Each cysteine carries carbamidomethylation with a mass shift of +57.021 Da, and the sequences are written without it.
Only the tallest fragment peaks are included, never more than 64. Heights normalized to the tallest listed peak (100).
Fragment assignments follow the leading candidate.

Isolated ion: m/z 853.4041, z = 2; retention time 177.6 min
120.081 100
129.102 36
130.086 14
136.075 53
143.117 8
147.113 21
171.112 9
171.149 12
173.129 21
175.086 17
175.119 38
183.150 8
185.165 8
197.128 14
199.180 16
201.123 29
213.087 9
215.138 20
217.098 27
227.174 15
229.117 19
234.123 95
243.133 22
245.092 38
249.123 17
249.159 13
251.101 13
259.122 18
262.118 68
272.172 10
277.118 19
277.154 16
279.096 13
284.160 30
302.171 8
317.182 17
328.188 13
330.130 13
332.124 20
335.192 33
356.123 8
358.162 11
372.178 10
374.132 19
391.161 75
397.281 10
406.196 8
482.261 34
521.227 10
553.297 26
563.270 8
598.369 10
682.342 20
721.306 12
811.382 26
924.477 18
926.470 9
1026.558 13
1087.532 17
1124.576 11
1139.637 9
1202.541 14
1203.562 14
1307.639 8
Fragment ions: 147.113: y_1 +K | 335.192: y_3 +TS | 482.261: y_4 +F | 553.297: y_5 +A | 682.342: y_6 +E | 811.382: y_7 +E | 406.196: y_7++ | 1087.532: y_9 +YL | 262.118: b_2 +NF | 391.161: b_3 +E | 129.102: y_1-H2O | 130.086: y_1-NH3 | 317.182: y_3-H2O | 245.092: b_2-NH3 | 374.132: b_3-NH3 | 234.123: a_2 | 201.123: internal-LD-CO | 215.138: internal-EL-CO | 229.117: internal-LD | 243.133: internal-EL | 249.123: internal-FT | 249.159: internal-YL-CO | 251.101: internal-DY-CO | 277.118: internal-FE | 277.154: internal-YL | 279.096: internal-DY | 330.130: internal-EEA | 358.162: internal-ELD | 372.178: internal-LEE | 521.227: internal-ELDY | 120.081: Imm-F | 136.075: Imm-Y
Possible peptides:
#1 NFELDYLEEAFTSK (0.99)
Mods: none | Chemical formula: C78H112N16O27 | Precursor mass error: +3.1 ppm | Bonds covered: 9 of 13 | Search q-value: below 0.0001 | From protein: dolichyl-diphosphooligosaccharide--protein glycotransferase (G4LZ93) | Organism: Schistosoma mansoni | Observed mass: 1704.794 Da | Order taken from the database: N1-F2, L4-D5, Y6-L7, T12-S13

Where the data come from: This one is from Schistosoma mansoni. Conditions of this sample: material: male head; time: adult, 45 days after mouse infection; sex: male. Enzyme used for proteolysis: trypsin.